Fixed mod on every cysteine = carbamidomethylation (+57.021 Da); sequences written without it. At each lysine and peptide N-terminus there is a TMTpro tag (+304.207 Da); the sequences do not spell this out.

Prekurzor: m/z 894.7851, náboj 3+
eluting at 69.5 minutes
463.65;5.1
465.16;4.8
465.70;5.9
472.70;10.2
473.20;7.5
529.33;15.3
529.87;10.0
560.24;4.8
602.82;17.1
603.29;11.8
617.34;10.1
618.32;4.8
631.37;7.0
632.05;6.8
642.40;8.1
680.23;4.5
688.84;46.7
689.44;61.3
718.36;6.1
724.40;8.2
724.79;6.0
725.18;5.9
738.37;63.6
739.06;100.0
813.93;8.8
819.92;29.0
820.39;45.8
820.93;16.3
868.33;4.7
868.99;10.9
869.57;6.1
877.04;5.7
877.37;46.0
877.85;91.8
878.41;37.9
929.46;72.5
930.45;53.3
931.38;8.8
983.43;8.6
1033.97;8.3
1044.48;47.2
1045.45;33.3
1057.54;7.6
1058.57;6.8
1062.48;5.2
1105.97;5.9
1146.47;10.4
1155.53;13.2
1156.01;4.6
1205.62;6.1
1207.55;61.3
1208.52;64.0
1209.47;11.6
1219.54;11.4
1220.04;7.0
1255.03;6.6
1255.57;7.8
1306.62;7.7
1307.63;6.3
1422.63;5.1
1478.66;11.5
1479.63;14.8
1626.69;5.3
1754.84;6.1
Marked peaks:
473.20 y4
560.24 y5 +S
617.34 y6 +G
718.36 y7 +T
929.46 y9 +PN
465.16 y9^2
1044.48 y10 +D
1207.55 y11 +Y
1306.62 y12 +V
1478.66 y14 +GD
642.40 b3 +HTV
472.70 b7^2
1057.54 b8 +L
529.33 b8^2
602.82 b9^2 +F
631.37 b10^2 +G
688.84 b11^2 +D
738.37 b12^2 +V
820.39 b13^2 +Y
877.85 b14^2 +D
1033.97 b17^2 +PNT
1155.53 b20^2 +GSV
1219.54 b21^2 +Q
868.33 b14-H2O^2
983.43 b16^2 or y19-H2O^2
1146.47 b20-H2O^2 or b20-NH3^2
618.32 y6 iso1
930.45 y9 iso1
1045.45 y10 iso1
1307.63 y12 iso1
Match: HTVGTSGLFGDVYDPNTGSVQAR
Probability correct: 99%
Mods: only the fixed ones | Chemical formula: C110[13C]7H181N31[15N]2O39 | Precursor error: -1.3 ppm | Share of listed intensity explained: 56% | Bond coverage: 15 of 22 | Source protein: methylmalonate-semialdehyde dehydrogenase (CoA acylating) (KY5_7614, A0A291QM61) | Order not shown by the fragments: H1-V3, G4-G7, P15-N16, A22-R23

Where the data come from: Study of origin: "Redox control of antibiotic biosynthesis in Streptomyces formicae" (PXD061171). The sample was taken from Streptomyces formicae. Conditions of this sample: material: whole-cell biomass; medium: SFM agar; time: 5 days growth. Proteins were cut into peptides with trypsin. Peptides were fragmented with CID and the spectra were recorded on Orbitrap Eclipse. Fragment masses are of low resolution, good to about 0.5 m/z.